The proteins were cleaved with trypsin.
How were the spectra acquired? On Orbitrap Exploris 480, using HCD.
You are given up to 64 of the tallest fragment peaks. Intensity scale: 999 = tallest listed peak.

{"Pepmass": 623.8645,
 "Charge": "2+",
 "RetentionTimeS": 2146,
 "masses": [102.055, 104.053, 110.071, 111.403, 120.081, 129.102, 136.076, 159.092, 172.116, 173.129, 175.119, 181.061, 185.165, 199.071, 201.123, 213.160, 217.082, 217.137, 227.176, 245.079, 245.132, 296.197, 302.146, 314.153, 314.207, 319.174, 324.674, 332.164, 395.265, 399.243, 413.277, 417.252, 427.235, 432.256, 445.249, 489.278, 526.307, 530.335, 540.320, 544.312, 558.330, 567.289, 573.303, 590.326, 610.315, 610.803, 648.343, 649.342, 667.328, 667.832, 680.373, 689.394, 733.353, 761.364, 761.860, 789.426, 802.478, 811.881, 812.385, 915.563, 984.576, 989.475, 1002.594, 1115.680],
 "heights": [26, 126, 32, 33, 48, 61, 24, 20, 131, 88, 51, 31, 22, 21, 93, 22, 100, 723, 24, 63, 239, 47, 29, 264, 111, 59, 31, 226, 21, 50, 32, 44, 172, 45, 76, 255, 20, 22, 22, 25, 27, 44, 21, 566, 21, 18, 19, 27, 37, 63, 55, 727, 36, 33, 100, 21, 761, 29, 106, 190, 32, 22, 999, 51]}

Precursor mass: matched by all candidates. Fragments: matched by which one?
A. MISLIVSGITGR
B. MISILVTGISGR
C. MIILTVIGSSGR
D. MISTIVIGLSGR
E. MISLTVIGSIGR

Option B: MISILVTGISGR. Matched fragment ions of the b and y series: 11 for A, 14 for B, 5 for C, 9 for D and 10 for E.

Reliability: very high, 99%
Peak assignments:
* 104.05 = immonium M
* 173.13 = internal IS-CO
* 175.12 = y1
* 185.17 = internal LV-CO
* 201.12 = internal IS
* 213.16 = internal LV
* 217.14 = a2
* 227.18 = internal IL
* 245.13 = b2
* 296.20 = internal ISI-H2O
* 302.15 = y3-NH3
* 314.15 = b3-H2O
* 314.21 = internal ISI
* 319.17 = y3
* 332.16 = b3
* 413.28 = internal SILV
* 417.25 = a4
* 427.24 = b4-H2O
* 432.26 = y4
* 445.25 = b4
* 489.28 = y5
* 530.34 = a5
* 540.32 = b5-H2O
* 558.33 = b5
* 573.30 = y6-NH3
* 590.33 = y6
* 689.39 = y7
* 802.48 = y8
* 915.56 = y9
* 984.58 = y10-H2O
* 1002.59 = y10
* 1115.68 = y11